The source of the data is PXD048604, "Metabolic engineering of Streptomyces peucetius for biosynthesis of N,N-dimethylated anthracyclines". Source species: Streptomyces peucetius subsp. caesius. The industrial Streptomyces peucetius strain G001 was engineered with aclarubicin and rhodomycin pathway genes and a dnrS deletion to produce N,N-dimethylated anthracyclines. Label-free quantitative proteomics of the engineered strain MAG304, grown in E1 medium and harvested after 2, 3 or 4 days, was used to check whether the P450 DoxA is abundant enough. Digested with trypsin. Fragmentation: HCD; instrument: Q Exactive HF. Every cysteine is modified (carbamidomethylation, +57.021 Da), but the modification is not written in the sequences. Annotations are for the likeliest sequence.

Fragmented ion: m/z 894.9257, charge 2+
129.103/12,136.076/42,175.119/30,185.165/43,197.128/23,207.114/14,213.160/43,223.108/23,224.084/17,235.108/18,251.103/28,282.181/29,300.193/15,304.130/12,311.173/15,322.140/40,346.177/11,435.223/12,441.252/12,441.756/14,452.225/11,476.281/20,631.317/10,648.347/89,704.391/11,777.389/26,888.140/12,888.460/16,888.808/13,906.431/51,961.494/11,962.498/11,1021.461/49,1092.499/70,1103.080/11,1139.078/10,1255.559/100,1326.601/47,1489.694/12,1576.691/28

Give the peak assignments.
136.076 imm Y
175.119 y1
185.165 a2
197.128 int. PV
207.114 int. YA-CO
213.160 b2
223.108 int. SY-CO
235.108 int. YA
251.103 int. SY
282.181 b3-H2O
300.193 b3
304.130 int. SYA-H2O
311.173 int. PVN
322.140 int. SYA
435.223 int. LSYA
452.225 y3
631.317 y5-NH3
648.347 y5
777.389 y6
906.431 y7
1021.461 y8
1092.499 y9
1255.559 y10
1326.601 y11
1576.691 y13

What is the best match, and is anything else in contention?
VLSYAYADEEPVNYR
Confidence: very strong

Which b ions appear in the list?
b2 and b3.

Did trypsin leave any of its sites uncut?
No site was missed.

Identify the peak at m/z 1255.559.
At m/z 1255.559: y10, corresponding to the last 10 residues (YADEEPVNYR), charge 1+.